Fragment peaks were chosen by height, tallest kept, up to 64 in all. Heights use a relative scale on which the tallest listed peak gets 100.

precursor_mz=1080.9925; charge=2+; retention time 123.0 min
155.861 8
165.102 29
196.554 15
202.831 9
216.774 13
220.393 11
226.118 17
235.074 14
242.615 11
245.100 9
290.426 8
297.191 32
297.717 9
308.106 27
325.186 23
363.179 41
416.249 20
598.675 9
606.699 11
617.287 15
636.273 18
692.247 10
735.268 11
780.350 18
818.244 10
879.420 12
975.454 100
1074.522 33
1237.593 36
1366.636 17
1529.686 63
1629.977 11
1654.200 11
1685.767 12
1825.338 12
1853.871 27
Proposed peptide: FC[Carbamidomethyl]PAGVYEYVPLETGDGMR
Probability correct: 99%
Alternative assignments: n/a
Elemental formula: C96H141N23O30S2; Calculated monoisotopic mass: 2159.9656 Da; Intensity explained: 59%; Species: Sparus aurata; Stretches of unproven order: F1-C2, P3-A4, G5-V6, P11-E13, T14-D16, G17-R19
Peak labels: 363.18 is y3; 636.27 is y6; 975.45 is y9; 1074.52 is y10; 1237.59 is y11; 1366.64 is y12; 1529.69 is y13; 1685.77 is y15; 1853.87 is y17; 308.11 is b2; 226.12 is internal PAG; 325.19 is internal PAGV; 617.29 is internal PAGVYE

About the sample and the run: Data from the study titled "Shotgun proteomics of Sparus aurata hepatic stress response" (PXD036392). The sample is from Sparus aurata. Conditions of this sample: material: liver; trial: hypoxia; time: 48 h. Protein digestion was performed with trypsin. MS instrument: Q Exactive.